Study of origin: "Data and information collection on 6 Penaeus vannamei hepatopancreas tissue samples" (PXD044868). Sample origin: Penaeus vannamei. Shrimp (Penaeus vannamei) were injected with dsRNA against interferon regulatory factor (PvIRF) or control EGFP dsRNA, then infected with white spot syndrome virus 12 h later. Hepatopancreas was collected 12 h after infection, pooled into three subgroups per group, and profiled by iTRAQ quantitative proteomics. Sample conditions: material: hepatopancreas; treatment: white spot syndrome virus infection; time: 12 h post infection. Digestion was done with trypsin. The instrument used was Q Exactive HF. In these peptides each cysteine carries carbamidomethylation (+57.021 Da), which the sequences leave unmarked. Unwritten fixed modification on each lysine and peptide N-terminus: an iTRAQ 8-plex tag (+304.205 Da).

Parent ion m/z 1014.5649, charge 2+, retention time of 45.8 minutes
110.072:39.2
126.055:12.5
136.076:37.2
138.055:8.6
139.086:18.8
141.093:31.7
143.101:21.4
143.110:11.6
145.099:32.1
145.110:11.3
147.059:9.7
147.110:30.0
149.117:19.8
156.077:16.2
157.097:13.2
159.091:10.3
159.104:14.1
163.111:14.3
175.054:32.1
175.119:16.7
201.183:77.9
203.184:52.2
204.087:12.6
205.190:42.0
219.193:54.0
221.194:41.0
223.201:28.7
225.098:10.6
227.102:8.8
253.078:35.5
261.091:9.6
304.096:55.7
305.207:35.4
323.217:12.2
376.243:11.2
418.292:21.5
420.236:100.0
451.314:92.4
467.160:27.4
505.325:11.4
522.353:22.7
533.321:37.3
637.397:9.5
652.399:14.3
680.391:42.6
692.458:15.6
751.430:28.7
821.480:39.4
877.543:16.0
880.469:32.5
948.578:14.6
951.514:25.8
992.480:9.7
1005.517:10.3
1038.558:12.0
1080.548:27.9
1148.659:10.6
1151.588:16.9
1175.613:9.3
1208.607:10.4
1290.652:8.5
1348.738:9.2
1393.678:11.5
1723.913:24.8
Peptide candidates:
#1 DLFAEAEAGGAGLAK, probability 99%
Modified residues: only the fixed ones
Chemical formula: C76[13C]14H146N22[15N]2O28
Calculated monoisotopic mass: 2027.1149 Da
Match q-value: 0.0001
Specificity: one end was not made by the enzyme
Order not fixed by the main ion series: G10-A11
Annotation: 420.24 b1, 451.31 y1, 505.33 a2, 522.35 y2, 533.32 b2, 652.40 a3, 680.39 b3, 692.46 y4, 751.43 b4, 877.54 y7, 880.47 b5, 948.58 y8, 951.51 b6, 1080.55 b7, 1148.66 y10, 1151.59 b8, 1208.61 b9, 1348.74 y12, 1393.68 b12